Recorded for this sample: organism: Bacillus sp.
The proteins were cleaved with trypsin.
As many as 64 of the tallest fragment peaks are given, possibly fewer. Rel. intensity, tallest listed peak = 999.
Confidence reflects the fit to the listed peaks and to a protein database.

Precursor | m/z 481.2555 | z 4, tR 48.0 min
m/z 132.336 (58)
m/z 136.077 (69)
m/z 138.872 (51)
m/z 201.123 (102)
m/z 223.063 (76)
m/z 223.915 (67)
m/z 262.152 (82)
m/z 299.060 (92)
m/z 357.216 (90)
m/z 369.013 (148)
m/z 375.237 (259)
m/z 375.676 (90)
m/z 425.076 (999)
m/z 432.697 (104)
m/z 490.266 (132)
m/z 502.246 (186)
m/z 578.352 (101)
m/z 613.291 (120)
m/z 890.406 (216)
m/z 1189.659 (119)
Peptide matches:
1) DRGFHHGTLLLNADLSR - 90%
Theoretical neutral mass: 1920.9918 Da; Mass error: +0.5 ppm; Matched intensity: 34%; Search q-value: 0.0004; Observed mass: 1920.993 Da; Residues whose order the peaks leave open: D1-H5, G7-A13, S16-R17
Peak identities: 262.152 -> y2, 375.237 -> y3, 490.266 -> y4, 613.291 -> b5, 375.676 -> b6^2, 890.406 -> b8-H2O, 502.246 -> b9-H2O^2